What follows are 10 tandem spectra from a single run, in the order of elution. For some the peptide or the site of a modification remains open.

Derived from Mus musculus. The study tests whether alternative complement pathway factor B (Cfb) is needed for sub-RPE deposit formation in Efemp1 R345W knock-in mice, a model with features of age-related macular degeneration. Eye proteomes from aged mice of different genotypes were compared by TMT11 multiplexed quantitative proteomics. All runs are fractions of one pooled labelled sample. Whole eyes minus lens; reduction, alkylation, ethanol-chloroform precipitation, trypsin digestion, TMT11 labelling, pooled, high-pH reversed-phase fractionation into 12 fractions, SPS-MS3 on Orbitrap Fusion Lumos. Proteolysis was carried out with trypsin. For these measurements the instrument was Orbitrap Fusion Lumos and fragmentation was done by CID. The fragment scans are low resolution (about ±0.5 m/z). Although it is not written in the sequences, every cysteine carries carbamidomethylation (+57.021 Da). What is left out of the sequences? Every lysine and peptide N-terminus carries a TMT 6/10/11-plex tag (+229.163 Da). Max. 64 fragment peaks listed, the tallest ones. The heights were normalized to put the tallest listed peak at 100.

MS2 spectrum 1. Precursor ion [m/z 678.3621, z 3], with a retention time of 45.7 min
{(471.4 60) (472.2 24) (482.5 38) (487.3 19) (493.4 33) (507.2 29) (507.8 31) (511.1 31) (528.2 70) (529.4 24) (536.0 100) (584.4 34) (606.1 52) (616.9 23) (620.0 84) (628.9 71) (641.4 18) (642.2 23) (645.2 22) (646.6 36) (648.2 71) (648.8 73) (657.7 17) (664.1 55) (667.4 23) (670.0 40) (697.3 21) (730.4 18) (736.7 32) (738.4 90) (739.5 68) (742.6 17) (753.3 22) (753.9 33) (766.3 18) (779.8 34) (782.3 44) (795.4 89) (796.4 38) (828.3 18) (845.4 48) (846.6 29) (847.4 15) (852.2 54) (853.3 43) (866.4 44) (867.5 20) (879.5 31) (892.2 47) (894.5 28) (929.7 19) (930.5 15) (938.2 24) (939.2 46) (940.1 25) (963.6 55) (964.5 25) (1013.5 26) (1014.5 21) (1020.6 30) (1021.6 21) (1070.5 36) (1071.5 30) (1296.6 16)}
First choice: DRGETGPAGPAGPIGPAGAR
Match confidence: almost certain, 99%
Could also be: none close
Modified residues: only the fixed ones
Ion assignments: y5 471.4, y5 isotope 472.2, y11++ 482.5, b8++ 507.2, y12++ 511.1, y6 528.2, y6 isotope 529.4, b9++ 536.0, b10++ 584.4, b11++ 620.0, y7 641.4, b12++ 648.2, b13++ 697.3, y8 or y17++ 738.4, b14++ 753.9, b15++ 782.3, y9 795.4, y9 isotope 796.4, b6-NH3 828.3, b6 845.4, b6 isotope 846.6, y10 or b17++ 866.4, b18++ 894.5, y11 963.6, y11 isotope 964.5, b8 1013.5, b8 isotope 1014.5, y12 1020.6, y12 isotope 1021.6, b9 1070.5, b9 isotope 1071.5

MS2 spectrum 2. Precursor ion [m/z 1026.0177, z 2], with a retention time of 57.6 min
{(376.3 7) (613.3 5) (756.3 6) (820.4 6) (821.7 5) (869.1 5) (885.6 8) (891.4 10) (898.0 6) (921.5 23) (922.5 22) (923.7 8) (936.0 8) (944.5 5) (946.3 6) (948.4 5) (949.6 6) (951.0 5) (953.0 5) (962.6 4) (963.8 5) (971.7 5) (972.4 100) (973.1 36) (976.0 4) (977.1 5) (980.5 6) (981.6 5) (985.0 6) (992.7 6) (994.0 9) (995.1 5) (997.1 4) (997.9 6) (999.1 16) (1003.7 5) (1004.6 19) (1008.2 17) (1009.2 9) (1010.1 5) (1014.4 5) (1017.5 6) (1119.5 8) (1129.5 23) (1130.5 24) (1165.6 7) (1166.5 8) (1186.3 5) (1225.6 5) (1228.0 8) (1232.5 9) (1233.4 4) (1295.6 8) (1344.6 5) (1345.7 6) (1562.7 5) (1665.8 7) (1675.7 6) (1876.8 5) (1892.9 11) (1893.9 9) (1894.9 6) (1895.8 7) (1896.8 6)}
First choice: GVNQQEEDTNGCLK picked at isotope +1
Match confidence: about even, 45%
Could also be: GVNQQEEDTN(deam)GCLK - about even, 40%
Either deamidation, or the instrument picked a heavier isotope.
Ion assignments under the best match: y1 376.3, b5 756.3, y5 820.4, b6 885.6, y6 921.5, b8 1129.5, y8 1165.6, b10 1344.6

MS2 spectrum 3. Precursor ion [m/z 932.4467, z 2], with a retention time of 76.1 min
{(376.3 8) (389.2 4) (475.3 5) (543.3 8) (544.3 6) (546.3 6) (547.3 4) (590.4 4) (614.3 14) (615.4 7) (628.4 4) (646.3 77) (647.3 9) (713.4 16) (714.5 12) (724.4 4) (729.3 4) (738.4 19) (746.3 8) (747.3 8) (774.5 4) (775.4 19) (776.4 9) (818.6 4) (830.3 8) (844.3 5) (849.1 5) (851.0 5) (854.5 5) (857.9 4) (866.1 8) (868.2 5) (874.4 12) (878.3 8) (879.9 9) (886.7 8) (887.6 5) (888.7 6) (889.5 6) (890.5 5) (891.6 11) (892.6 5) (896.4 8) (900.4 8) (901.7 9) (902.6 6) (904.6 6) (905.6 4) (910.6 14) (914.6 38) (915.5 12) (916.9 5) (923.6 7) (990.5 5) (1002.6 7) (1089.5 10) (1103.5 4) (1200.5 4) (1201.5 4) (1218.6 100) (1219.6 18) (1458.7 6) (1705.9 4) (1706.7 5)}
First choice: GQCAEVQTDTRPWS
Match confidence: almost certain, 99%
Could also be: none close
Modified residues: only the fixed ones
Ion assignments: y3 389.2, y5 or b4 646.3, b11++ 738.4, b5 775.4, b5 isotope 776.4, b6 874.4, b13++ 879.9, parent-H2O++ 923.6, y8 990.5, b7 1002.6, y9 1089.5, b8 1103.5, y10 1218.6, y10 isotope 1219.6, b11-NH3 1458.7

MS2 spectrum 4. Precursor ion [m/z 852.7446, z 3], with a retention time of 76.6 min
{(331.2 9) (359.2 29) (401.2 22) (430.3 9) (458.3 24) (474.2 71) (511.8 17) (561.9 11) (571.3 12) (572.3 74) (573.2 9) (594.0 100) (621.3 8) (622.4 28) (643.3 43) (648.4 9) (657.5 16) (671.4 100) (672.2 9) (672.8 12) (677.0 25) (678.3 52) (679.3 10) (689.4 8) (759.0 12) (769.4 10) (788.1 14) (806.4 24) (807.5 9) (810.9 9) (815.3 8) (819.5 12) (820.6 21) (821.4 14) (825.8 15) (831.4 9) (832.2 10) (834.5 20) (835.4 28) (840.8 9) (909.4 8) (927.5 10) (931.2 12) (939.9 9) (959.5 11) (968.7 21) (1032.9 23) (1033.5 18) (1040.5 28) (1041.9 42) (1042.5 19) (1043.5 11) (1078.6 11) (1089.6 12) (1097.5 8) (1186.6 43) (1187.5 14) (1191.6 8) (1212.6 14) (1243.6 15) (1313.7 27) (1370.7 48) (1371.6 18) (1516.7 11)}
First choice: GNP(ox)GPTGTIGDTGPP(ox)GLQGM(ox)P(ox)GER
Match confidence: more likely than not, 70%
Could also be: none close
Ion assignments: b2 401.2, y4 474.2, b4 571.3, y11++ 594.0, y5 621.3, y12++ 622.4, b12-H2O++ 648.4, b12++ 657.5, y13++ 672.8, b13-H2O++ 677.0, y6 678.3, y6 isotope 679.3, y15++ 759.0, b6 769.4, y7 806.4, y7 isotope 807.5, y16++ 815.3, b16++ 819.5, b8-H2O 909.4, b8 927.5, b18++ 939.9, b19-H2O++ or y9-NH3 959.5, b19++ 968.7, b9 1040.5, b20++ 1041.9, y22++ 1078.6, y10 1089.6, b10 1097.5, y11 1186.6, y11 isotope 1187.5, b23++ 1191.6, b11 1212.6, y12 1243.6, b12 1313.7, b13 1370.7, b13 isotope 1371.6, y15 1516.7

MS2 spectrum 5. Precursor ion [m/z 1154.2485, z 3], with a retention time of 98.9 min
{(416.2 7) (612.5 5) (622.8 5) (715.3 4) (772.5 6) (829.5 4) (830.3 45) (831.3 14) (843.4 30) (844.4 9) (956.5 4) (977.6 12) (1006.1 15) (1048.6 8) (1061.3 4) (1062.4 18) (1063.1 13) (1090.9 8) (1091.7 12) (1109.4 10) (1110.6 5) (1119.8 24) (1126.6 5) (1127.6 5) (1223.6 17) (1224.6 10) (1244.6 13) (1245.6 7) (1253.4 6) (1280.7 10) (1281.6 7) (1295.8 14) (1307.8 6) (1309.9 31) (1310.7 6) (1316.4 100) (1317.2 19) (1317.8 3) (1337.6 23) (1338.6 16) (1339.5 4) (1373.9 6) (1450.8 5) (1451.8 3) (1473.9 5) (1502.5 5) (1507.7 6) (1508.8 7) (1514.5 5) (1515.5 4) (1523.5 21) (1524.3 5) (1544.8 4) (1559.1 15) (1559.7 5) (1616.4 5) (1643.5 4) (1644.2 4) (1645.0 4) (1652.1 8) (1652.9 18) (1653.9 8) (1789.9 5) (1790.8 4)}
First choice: GEP(ox)GEDGKP(ox)GEQGPQGLGGPP(ox)GLP(ox)GSAGLP(ox)GR
Match confidence: more likely than not, 70%
Could also be: none close
Ion assignments: b2 416.2, y13++ 612.5, b8++ 622.8, b5 715.3, b11++ 772.5, b6 830.3, b6 isotope 831.3, y9 843.4, y9 isotope 844.4, y10 956.5, b15++ 977.6, b16++ 1006.1, b17++ 1062.4, b18++ 1090.9, y24++ 1109.4, b19++ 1119.8, y12 1126.6, y13 1223.6, b8 1244.6, b8 isotope 1245.6, b22++ 1253.4, y14 1280.7, y14 isotope 1281.6, b23++ 1309.9, y26++ 1316.4, y15 1337.6, y15 isotope 1338.6, y27++ 1373.9, y16 1450.8, y16 isotope 1451.8, b27++ 1473.9, y17 1507.7, y17 isotope 1508.8, y30++ 1523.5, b29++ 1559.1, y20 1789.9, y20 isotope 1790.8

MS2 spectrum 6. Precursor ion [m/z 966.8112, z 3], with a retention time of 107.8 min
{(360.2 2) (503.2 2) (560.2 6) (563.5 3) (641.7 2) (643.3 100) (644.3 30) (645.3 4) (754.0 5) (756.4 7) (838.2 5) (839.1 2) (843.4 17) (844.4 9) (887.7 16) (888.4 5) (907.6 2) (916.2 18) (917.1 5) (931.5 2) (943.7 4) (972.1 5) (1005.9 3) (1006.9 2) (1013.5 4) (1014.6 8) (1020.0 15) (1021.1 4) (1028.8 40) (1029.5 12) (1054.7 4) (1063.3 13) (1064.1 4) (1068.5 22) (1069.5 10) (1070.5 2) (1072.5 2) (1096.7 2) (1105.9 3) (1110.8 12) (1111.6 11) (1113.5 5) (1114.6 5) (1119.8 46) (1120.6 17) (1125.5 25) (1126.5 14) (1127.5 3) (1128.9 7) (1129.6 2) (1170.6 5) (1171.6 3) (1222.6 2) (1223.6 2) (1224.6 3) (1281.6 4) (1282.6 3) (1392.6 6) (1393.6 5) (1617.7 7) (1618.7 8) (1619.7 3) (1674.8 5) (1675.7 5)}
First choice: GDTGP(ox)P(ox)GPQGPP(ox)GPQGPNGLSIPGEQGR
Match confidence: about even, 40%
Could also be: GDTGPP(ox)GP(ox)QGPP(ox)GPQGPNGLSIPGEQGR - less likely, 25%; GDTGP(ox)PGP(ox)QGPP(ox)GPQGPNGLSIPGEQGR - less likely, 5%
Same sequence; the site is what is uncertain.
Ion assignments under the best match: y3 360.2, b3 503.2, b4 560.2, y6 643.3, y6 isotope 644.3, y15++ 754.0, y7 756.4, y8 843.4, y8 isotope 844.4, y18++ 887.7, y19++ 916.2, b18++ 943.7, y10 1013.5, y21++ or b20++ 1028.8, b21-H2O++ 1063.3, b9 1068.5, b9 isotope 1069.5, y23++ 1113.5, b22-H2O++ 1119.8, b10 1125.5, b10 isotope 1126.5, b11 1222.6, y12 1224.6, y13 1281.6, y13 isotope 1282.6, b13 1392.6, b13 isotope 1393.6, b15 1617.7, b15 isotope 1618.7, b16 1674.8, b16 isotope 1675.7

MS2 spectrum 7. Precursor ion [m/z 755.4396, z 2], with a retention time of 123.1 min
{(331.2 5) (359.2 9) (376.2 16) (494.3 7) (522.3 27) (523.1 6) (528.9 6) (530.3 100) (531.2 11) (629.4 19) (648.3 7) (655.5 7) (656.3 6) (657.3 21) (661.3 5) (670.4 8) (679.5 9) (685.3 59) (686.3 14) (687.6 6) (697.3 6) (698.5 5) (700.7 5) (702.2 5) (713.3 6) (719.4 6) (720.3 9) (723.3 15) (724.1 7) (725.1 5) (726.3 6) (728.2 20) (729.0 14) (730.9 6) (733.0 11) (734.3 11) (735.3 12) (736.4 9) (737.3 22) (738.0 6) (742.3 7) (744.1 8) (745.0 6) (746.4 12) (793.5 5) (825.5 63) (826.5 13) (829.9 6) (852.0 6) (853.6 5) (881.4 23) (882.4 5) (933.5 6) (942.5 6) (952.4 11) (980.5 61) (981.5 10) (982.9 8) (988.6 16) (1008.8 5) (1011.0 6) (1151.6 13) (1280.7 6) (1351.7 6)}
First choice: EYYPVVPGK
Match confidence: almost certain, 99%
Could also be: none close
Modified residues: only the fixed ones
Ion assignments: a1 331.2, b1 359.2, y1 376.2, a2 494.3, b2 522.3, y3 530.3, y3 isotope 531.2, y4 629.4, a3 657.3, b3 685.3, b3 isotope 686.3, parent-H2O++ 746.4, y6 825.5, y6 isotope 826.5, b5 881.4, b5 isotope 882.4, b6 980.5, b6 isotope 981.5, y7 988.6, y8 1151.6

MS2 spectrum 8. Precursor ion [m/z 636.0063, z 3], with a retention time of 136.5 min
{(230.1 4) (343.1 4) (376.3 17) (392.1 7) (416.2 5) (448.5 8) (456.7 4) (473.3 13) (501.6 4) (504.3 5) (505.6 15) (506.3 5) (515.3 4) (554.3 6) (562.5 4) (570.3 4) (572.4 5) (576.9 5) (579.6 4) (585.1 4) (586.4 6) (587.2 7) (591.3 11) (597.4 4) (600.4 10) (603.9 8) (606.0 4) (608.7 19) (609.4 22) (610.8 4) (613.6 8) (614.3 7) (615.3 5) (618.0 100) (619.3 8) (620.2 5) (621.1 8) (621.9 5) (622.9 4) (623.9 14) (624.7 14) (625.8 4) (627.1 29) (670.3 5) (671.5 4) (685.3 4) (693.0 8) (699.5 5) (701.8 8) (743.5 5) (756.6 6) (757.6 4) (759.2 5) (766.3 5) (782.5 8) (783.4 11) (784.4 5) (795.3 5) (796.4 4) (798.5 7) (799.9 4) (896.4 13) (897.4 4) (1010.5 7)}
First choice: DPNNLLNDW(kyn)SQK
Match confidence: more likely than not, 75%
Could also be: none close
Ion assignments: y1 376.3, b6++ or y5++ 448.5, y2 504.3, y6++ or b7++ 505.6, y7++ 562.5, y3 591.3, b4 670.3, b10++ 701.8, b5 783.4, b5 isotope 784.4, y5 or b6 896.4

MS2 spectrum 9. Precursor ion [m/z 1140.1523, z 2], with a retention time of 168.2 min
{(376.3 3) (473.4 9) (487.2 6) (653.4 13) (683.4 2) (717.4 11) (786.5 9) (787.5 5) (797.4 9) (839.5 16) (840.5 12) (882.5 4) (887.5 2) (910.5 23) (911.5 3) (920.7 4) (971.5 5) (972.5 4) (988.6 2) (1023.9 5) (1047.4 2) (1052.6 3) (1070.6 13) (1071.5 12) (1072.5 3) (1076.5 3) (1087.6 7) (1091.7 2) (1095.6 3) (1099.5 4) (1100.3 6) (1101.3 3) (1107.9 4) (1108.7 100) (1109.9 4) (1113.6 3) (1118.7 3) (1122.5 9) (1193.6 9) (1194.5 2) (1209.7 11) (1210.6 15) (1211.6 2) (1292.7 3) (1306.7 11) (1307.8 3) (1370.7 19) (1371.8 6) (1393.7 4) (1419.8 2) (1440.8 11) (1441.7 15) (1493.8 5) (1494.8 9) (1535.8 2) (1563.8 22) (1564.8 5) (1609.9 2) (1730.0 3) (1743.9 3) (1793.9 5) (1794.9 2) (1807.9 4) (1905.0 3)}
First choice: TLNIN(deam)GQVPTGDGPPLVK
Match confidence: more likely than not, 65%
Could also be: TLN(deam)INGQVPTGDGPPLVK - less likely, 5%
Same sequence; the site is what is uncertain.
Ion assignments under the best match: y1 376.3, b4-H2O 653.4, b5 786.5, b5 isotope 787.5, y6 839.5, b7 971.5, b8-H2O 1052.6, b8 1070.6, y9-NH3 1095.6, y10 1209.7, y12-NH3 1419.8, b12 1440.8, y13 1493.8

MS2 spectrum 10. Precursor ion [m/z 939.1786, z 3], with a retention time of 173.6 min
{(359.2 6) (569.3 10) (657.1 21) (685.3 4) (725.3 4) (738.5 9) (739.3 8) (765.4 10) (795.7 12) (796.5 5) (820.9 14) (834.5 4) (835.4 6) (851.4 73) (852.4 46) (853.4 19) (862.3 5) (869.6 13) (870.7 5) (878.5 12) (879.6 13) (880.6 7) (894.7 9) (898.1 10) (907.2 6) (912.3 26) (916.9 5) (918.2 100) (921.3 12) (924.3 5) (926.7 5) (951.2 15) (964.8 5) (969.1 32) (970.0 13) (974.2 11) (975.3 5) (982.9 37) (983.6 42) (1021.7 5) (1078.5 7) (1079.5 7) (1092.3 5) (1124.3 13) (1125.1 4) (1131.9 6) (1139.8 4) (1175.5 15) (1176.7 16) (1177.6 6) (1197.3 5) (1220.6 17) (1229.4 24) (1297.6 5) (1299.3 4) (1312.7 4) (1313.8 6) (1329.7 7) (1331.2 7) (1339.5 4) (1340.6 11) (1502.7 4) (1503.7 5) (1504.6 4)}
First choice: EPIPVLPTVHYN(deam)M(ox)GGIPTNYK
Match confidence: highly likely, 95%
Could also be: none close
Modified residues: deamidation on N12 and oxidation on M13
Ion assignments: b3 569.3, b10++ 657.1, b11++ 738.5, b5 765.4, b12++ 795.7, y12++ 820.9, y5 851.4, y5 isotope 852.4, b13++ 869.6, b6 878.5, b14++ 898.1, y14++ 921.3, b15++ 926.7, y15++ 969.1, b16-H2O++ 974.2, b16++ 982.9, y7 1021.7, y8 1078.5, y18++ 1124.3, b9 1175.5, y20++ 1229.4, b10 1312.7, y10 1340.6, y11 1503.7, y11 isotope 1504.6